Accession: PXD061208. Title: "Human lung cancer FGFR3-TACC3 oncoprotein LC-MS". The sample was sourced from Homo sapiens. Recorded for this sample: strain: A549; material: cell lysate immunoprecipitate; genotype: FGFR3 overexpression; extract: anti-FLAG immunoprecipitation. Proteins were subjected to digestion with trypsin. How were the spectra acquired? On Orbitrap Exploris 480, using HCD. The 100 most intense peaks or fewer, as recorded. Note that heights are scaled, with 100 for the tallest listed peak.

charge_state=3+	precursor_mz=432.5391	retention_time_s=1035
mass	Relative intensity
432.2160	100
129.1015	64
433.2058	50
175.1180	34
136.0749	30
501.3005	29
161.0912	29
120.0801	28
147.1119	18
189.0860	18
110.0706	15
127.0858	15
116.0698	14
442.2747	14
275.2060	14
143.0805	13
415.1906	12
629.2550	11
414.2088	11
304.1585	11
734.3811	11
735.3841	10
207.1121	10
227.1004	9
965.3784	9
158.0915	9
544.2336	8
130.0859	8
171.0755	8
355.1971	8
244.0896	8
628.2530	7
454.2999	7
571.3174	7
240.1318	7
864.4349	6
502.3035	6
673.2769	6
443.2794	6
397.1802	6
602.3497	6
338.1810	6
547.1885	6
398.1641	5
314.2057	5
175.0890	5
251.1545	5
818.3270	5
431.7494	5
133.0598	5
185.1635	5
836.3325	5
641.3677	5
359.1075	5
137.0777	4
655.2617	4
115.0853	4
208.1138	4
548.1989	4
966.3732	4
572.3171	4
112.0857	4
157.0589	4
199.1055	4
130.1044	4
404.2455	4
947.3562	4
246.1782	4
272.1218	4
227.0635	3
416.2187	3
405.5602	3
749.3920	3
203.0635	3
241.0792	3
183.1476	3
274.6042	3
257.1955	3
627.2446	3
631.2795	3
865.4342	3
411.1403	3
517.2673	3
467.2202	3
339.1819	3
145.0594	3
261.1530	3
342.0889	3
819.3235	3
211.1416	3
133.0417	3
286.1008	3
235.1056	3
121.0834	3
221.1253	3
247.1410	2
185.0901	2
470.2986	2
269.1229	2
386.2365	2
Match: TSDQDFTPEKK [confident, 99%]
PTMs: none | Intensity explained: 30% | Cleavages seen: 8 of 10 | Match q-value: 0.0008 | Precursor neutral mass: 1294.595 Da
Peak assignments: 120.0801 imm F | 121.0834 imm F isotope | 129.1015 y1-18 | 130.0859 y1-17 | 130.1044 y1-18 isotope | 147.1119 y1 | 161.0912 a2 | 171.0755 b2-18 | 189.0860 b2 | 251.1545 y4^2+ | 257.1955 y2-18 | 275.2060 y2 | 286.1008 b3-18 | 355.1971 int. PEK | 386.2365 y3-18 | 404.2455 y3 | 501.3005 y4 | 502.3035 y4 isotope | 547.1885 b5 | 602.3497 y5 | 864.4349 y7 | 865.4342 y7 isotope